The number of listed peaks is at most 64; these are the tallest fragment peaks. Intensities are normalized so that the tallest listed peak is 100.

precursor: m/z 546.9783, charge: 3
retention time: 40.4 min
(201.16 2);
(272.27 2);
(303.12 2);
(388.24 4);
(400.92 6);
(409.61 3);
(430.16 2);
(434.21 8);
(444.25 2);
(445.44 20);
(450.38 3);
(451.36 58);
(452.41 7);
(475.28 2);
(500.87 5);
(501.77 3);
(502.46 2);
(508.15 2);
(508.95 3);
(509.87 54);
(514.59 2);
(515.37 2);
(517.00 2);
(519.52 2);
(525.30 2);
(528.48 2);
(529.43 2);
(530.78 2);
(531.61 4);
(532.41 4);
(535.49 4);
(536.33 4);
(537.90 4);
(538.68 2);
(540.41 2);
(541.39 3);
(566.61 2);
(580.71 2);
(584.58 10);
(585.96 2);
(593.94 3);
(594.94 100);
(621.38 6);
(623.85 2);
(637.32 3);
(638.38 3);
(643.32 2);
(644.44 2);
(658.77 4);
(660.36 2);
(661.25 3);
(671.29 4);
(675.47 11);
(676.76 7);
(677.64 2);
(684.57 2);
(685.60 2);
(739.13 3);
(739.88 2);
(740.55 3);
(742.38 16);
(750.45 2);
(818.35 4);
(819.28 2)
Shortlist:
1. (tmtpro)-EPESAAEAVK(tmtpro), 99%
Elemental formula: C59[13C]14H121N13[15N]4O24 | Mass error: +0.6 ppm | Explained intensity: 58% | Species: Mus musculus | Neutral mass: 1637.913 Da | Order not shown by the fragments: E1-E3, S4-A5, A8-V9
Ions assigned: y1+ at 451.36, y3+ at 621.38, b3+ at 660.36, b5+ at 818.35, b6++ at 445.44, b7++ at 509.87, b9++ at 594.94, y1+ iso1 at 452.41, b5+ iso1 at 819.28

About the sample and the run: The sample under study is from Mus musculus. Sample conditions: material: liver; mixed channels: liver from 8 mouse strains (129S1/SvImJ, A/J, C57BL/6J, CAST/EiJ, NOD/ShiLtJ, NZO/HlLtJ, PWK/PhJ, WSB/EiJ). The sample was digested using trypsin. Fragmentation: CID; instrument: Orbitrap Eclipse. Fragment masses are of low resolution, good to about 0.5 m/z.